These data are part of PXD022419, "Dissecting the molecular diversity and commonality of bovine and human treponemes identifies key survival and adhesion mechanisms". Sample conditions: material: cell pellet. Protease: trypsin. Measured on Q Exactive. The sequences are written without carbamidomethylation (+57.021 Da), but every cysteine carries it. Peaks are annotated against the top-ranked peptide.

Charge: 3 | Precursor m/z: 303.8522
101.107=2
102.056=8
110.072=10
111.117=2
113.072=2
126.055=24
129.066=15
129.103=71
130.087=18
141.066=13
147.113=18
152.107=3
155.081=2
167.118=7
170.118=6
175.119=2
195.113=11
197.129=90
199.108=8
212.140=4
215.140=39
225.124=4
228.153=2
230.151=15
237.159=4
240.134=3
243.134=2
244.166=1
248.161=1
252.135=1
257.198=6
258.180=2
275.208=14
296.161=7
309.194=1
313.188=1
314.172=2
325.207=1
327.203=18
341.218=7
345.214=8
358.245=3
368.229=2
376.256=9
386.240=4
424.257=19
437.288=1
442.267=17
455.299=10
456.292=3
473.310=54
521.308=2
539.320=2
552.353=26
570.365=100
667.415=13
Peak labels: 147.113 y1 +K, 275.208 y2 +K, 376.256 y3 +T, 473.310 y4 +P, 237.159 y4^2, 570.365 y5 +P, 667.415 y6 +P, 243.134 b2 +EL, 129.103 y1-18, 130.087 y1-17, 257.198 y2-18, 258.180 y2-17, 358.245 y3-18, 455.299 y4-18, 228.153 y4-18^2, 552.353 y5-18, 325.207 y6-18^2, 225.124 b2-18, 102.056 a1, 215.140 a2, 167.118 internal-PP-28, 195.113 internal-PP, 199.108 internal-PT, 212.140 internal-TK-18, 230.151 internal-TK, 296.161 internal-PPT, 309.194 internal-PTK-18, 327.203 internal-PTK, 424.257 internal-PPTK, 521.308 internal-PPPTK, 101.107 K immonium
Best candidate: ELPPPTKK [confident, 99%]
Precursor mass error: +1.8 ppm